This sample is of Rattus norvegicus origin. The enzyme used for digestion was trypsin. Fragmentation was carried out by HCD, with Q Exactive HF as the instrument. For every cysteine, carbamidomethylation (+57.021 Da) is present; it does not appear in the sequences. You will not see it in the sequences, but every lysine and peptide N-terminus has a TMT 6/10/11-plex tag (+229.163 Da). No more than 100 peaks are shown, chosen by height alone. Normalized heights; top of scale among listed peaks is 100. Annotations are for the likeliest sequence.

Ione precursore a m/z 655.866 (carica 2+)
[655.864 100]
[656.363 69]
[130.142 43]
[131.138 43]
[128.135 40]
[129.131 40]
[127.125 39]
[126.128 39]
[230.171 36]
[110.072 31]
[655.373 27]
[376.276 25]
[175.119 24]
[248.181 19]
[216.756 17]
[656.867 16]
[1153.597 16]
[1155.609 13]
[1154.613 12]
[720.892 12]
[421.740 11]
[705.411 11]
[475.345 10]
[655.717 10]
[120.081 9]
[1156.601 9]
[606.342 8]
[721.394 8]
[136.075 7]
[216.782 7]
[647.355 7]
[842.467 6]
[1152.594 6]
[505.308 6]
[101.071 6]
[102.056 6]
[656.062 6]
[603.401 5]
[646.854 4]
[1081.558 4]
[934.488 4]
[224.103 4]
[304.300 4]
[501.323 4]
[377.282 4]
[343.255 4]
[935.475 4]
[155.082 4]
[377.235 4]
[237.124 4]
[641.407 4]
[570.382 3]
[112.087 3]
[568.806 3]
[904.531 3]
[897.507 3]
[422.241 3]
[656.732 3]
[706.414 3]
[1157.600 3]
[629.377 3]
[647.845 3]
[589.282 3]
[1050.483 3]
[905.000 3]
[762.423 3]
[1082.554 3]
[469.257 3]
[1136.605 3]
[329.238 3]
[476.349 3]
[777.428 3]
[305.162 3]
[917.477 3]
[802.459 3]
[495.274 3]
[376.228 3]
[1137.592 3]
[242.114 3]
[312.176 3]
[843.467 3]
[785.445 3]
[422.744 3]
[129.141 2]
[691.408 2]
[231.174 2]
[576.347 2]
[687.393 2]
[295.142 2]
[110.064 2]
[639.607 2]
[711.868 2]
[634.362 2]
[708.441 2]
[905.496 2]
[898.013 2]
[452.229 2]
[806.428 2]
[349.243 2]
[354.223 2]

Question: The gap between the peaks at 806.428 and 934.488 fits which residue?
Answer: The two peaks differ by 128.060; this matches glutamine (Q), residue mass 128.059.

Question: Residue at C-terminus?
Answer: The residue is arginine (R).

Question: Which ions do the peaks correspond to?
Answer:
ion	m/z
precursor 2+	655.864
precursor 2+ isotope	656.363
tag reporter	130.142
tag reporter	131.138
tag reporter	128.135
tag reporter	129.131
tag reporter	127.125
tag reporter	126.128
intact tag	230.171
immonium H	110.072
y_1	175.119
precursor 2+ 2nd isotope	656.867
b_5 2+	421.740
b_4	705.411
immonium F	120.081
b_3	606.342
precursor-NH3 2+	647.355
b_5	842.467
immonium Q	101.071
precursor-H2O 2+	646.854
y_7	934.488
b_1	377.235
immonium R-NH3	112.087
b_7 2+	568.806
b_5 2+ isotope	422.241
b_4 isotope	706.414
y_4-NH3	589.282
y_3	469.257
b_7	1136.605
y_2-NH3	305.162
b_6 2+	495.274
b_5 isotope	843.467
b_5 2+ 2nd isotope	422.744
tag reporter	129.141
intact tag isotope	231.174
b_4-H2O	687.393
y_4-NH3 2+	295.142
y_3-NH3	452.229
y_6	806.428
a_1	349.243

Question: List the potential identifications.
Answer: FQTVHFFR - near certain, 99%

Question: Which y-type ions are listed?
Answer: y1, y3, y6 and y7.

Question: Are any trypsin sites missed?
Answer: None present.

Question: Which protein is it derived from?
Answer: Glyoxalase domain-containing protein 4 (Glod4, Q5I0D1), residues 17 to 24.